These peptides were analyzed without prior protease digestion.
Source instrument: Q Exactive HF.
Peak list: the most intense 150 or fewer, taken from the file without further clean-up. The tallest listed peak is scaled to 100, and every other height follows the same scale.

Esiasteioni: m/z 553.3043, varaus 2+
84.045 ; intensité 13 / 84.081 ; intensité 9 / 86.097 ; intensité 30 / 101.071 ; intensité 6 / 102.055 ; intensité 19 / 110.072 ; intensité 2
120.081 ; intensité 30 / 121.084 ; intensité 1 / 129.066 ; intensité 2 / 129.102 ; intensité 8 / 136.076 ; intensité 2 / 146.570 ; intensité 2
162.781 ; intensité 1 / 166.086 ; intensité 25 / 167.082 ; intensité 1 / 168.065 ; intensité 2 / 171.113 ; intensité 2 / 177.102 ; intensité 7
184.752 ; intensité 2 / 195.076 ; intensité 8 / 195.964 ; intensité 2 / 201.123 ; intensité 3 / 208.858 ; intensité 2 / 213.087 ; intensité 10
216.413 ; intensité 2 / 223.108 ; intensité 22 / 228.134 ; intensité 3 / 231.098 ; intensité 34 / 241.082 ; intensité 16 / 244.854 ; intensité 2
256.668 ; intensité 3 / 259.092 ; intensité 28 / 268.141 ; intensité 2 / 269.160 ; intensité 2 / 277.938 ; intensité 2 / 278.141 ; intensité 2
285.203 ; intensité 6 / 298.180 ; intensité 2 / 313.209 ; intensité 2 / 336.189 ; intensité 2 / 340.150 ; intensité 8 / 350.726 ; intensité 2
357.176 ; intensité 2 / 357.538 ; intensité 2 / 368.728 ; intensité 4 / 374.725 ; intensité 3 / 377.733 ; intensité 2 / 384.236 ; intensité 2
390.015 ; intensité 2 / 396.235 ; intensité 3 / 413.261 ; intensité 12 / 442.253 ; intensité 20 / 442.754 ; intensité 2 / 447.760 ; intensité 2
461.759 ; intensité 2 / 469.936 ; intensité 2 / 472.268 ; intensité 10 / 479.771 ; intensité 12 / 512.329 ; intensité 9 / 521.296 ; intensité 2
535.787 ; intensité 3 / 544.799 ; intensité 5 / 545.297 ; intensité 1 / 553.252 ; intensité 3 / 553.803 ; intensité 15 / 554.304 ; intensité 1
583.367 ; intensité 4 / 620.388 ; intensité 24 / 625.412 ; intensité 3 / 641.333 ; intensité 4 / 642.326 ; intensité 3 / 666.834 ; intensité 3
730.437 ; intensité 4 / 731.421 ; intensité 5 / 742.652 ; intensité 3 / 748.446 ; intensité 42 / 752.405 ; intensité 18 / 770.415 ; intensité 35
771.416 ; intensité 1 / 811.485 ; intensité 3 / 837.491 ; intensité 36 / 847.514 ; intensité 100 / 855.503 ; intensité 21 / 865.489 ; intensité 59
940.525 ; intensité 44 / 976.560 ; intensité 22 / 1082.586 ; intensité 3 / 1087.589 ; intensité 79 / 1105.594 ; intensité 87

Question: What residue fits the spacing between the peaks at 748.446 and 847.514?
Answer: The match is valine (V): gap 99.068, residue mass 99.068.

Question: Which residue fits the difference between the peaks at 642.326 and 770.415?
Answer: Gap 128.089: lysine (K), residue mass 128.095.

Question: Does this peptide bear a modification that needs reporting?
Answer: No, nothing to report.

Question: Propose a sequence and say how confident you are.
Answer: EEVQRKLGF
Confidence in the match: very strong
Close rivals: none in contention

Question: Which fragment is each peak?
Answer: {"84.045": "Imm-E-H2O", "84.081": "Imm-K-NH3", "86.097": "Imm-L/I", "101.071": "Imm-Q", "102.055": "a1", "120.081": "Imm-F", "121.084": "Imm-F iso1", "166.086": "y1", "171.113": "internal LG", "223.108": "y2", "228.134": "internal VQ", "231.098": "a2", "241.082": "b2-H2O", "259.092": "b2", "285.203": "internal RK", "336.189": "y3", "340.150": "b3-H2O", "357.176": "internal EVQ", "374.725": "y6^2", "384.236": "internal VQR", "413.261": "internal QRK", "442.253": "b7^2", "442.754": "b7^2 iso1", "461.759": "b8-H2O^2", "512.329": "internal VQRK", "620.388": "y5", "642.326": "b5", "731.421": "y6-NH3", "748.446": "y6", "752.405": "b6-H2O", "770.415": "b6", "771.416": "b6 iso1", "847.514": "y7", "865.489": "b7-H2O", "940.525": "b8", "976.560": "y8", "1105.594": "precursor"}

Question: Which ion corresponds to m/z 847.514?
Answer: The ion y7 gives the peak at m/z 847.514; it corresponds to the last 7 residues (VQRKLGF), charge 1+.

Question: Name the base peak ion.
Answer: The peak at m/z 847.514 is y7: the last 7 residues (VQRKLGF), charge 1+.

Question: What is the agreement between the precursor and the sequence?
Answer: The mass error is +1.2 ppm, as the calculated m/z is 553.3037.